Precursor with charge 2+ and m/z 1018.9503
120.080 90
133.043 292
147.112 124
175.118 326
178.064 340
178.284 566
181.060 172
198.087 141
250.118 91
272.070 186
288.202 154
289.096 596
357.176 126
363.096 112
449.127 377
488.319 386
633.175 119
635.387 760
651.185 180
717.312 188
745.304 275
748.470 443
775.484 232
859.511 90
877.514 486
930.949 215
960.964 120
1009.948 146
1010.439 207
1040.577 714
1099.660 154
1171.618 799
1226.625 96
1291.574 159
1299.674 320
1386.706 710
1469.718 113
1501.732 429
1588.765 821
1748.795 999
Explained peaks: 120.080 immonium F, 133.043 a1, 175.118 y1, 272.070 b2-NH3, 288.202 y2, 289.096 b2, 363.096 C[Carbamidomethyl]SD internal, 449.127 b3, 488.319 y4, 633.175 b5-H2O, 635.387 y5, 651.185 b5, 748.470 y6, 877.514 y7, 1009.948 precursor-H2O²⁺, 1010.439 precursor-NH3²⁺, 1040.577 y8, 1171.618 y9, 1299.674 y10, 1386.706 y11, 1501.732 y12, 1588.765 y13, 1748.795 y14
Rank 1: C[Carbamidomethyl]QC[Carbamidomethyl]SDSQMYEIFSIIR
Confidence in the match: secure, 99%
Alternatives: none in contention
Elemental formula: C85H133N23O29S3
Monoisotopic mass: 2035.8802 Da
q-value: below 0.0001
Protein's organism: Homo sapiens
Observed mass: 2035.886 Da

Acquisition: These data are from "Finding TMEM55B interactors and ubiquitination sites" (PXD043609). Material from Homo sapiens was analysed. The protease here was trypsin. Instrument: Orbitrap Fusion Lumos; fragmentation: HCD.